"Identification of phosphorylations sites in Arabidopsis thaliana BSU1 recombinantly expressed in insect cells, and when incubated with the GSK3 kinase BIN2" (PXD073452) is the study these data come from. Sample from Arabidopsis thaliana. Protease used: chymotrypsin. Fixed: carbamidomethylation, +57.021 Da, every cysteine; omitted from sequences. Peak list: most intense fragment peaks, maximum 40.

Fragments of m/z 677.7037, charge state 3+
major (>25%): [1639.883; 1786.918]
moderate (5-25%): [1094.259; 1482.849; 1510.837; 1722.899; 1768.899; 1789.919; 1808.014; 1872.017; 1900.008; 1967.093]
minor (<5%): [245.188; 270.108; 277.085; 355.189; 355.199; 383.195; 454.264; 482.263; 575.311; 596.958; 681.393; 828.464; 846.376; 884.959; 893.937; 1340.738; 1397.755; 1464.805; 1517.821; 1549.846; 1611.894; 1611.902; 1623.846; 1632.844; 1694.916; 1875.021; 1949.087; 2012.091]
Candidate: GPDIVKAFLERNGLEM[Oxidation]IL
Estimated confidence: almost certain, 99%
PTMs: oxidation on M16
Chemical formula: C91H151N23O27S
Calculated mass: 2030.0870 Da
Precursor neutral mass: 2030.089 Da
Order not fixed by the main ion series: G1-D3, K6-A7, L9-N12
Peak labels: y2 (245.188), b3 (270.108), internal EM[Oxidation] (277.085), a4 (355.199), b4 (383.195), a5 (454.264), b5 (482.263), b7 (681.393), b8 (828.464), b16-H2O^2 (884.959), b12 (1340.738), b13 (1397.755), a14 (1482.849), b14 (1510.837), y13 (1549.846), a15 (1611.894), b15 (1639.883), b16-H2O (1768.899), b16 (1786.918), a17 (1872.017), b17 (1900.008)